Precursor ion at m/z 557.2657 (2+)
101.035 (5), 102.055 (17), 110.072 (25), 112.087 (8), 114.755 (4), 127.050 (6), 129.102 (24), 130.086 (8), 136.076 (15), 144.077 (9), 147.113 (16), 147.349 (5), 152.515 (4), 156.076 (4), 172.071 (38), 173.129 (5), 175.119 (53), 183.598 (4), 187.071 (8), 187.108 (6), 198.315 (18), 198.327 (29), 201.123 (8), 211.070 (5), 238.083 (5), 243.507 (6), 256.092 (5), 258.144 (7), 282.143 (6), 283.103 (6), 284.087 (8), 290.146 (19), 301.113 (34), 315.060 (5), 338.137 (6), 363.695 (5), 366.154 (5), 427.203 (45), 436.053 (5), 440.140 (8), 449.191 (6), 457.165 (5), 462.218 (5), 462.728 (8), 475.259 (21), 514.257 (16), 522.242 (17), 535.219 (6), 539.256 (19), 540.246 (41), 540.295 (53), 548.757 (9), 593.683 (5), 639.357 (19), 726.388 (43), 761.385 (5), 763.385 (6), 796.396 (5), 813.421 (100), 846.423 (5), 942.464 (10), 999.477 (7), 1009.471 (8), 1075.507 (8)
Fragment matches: 175.119 (y1) | 290.146 (y2) | 427.203 (y3) | 639.357 (y5) | 726.388 (y6) | 363.695 (y6++) | 813.421 (y7) | 942.464 (y8) | 999.477 (y9) | 172.071 (b2) | 301.113 (b3) | 796.396 (y7-NH3) | 462.728 (y8-H2O++) | 283.103 (b3-H2O) | 284.087 (b3-NH3) | 457.165 (b5-H2O) | 144.077 (a2) | 548.757 (p-NH3++) | 187.071 (internal GE) | 187.108 (internal SV) | 102.055 (Imm-E) | 110.072 (Imm-H) | 112.087 (Imm-R-NH3)
Ranking:
  NGESSVIHDR - confident
Modified residues: none | Formula: C44H72N16O18 | Theoretical neutral mass: 1112.5210 Da | Cleavages seen: 8 of 9 | Protein: Periplakin (PPL, O60437) | Protein positions: 1704-1713 | Residues the ladder does not order: V6-I7

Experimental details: The material is from Homo sapiens. Sample conditions: material: saliva; clinical group: healthy; fraction: 8. These are HCD spectra.